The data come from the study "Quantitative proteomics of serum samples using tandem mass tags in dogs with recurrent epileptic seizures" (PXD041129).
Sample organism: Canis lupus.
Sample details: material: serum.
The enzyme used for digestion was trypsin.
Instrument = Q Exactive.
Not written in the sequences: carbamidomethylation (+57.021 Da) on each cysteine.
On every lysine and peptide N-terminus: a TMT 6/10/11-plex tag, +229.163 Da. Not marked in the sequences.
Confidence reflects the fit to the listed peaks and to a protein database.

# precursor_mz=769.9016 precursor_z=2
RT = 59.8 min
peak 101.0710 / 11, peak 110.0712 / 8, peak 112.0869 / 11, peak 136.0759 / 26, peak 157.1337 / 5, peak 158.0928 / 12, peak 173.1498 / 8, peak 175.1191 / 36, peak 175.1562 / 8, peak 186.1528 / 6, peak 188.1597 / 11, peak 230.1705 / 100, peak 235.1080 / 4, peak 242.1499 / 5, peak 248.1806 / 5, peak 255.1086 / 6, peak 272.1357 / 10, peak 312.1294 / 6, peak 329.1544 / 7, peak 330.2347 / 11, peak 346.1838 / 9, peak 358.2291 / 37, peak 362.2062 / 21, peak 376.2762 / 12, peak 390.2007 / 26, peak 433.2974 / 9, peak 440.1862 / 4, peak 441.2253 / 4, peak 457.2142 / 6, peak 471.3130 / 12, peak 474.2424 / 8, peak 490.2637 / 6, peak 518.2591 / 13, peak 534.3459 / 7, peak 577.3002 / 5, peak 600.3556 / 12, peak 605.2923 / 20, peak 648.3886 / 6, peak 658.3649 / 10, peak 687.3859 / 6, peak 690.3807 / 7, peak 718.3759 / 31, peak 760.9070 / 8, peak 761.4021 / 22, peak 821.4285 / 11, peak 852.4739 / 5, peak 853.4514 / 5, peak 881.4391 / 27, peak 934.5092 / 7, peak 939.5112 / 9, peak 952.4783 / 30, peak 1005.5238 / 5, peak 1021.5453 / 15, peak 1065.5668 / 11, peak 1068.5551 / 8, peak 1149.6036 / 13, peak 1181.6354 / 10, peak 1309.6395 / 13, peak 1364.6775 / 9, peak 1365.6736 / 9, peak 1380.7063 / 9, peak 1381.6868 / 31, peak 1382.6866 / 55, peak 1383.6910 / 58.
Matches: {"CQSLYALQGNR": "99%"}
Theoretical neutral mass: 1537.7874 Da; Precursor mass error: +0.8 ppm; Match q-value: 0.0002; Order taken from the database: G9-N10
Peak assignments: 101.0710 -> imm(Q), 112.0869 -> imm(R-NH3), 136.0759 -> imm(Y), 158.0928 -> y1-NH3, 175.1191 -> y1, 230.1705 -> intact tag, 235.1080 -> internal YA, 242.1499 -> internal LQ, 272.1357 -> y2-NH3, 329.1544 -> y3-NH3, 346.1838 -> y3, 362.2062 -> a1, 390.2007 -> b1, 457.2142 -> y4-NH3, 474.2424 -> y4, 490.2637 -> a2, 518.2591 -> b2, 577.3002 -> a3, 605.2923 -> b3, 658.3649 -> y6, 690.3807 -> a4, 718.3759 -> b4, 821.4285 -> y7, 881.4391 -> b5, 934.5092 -> y8, 952.4783 -> b6, 1021.5453 -> y9, 1065.5668 -> b7, 1149.6036 -> y10, 1364.6775 -> b10, 1365.6736 -> b10 isotope
Probably co-isolated: QIESGFNTGK (2+), giving 376.2762 -> y1, 433.2974 -> y2, 471.3130 -> b2, 534.3459 -> y3, 600.3556 -> b3, 648.3886 -> y4, 687.3859 -> b4, 852.4739 -> y6, 939.5112 -> y7, 1005.5238 -> b7, 1068.5551 -> y8, 1181.6354 -> y9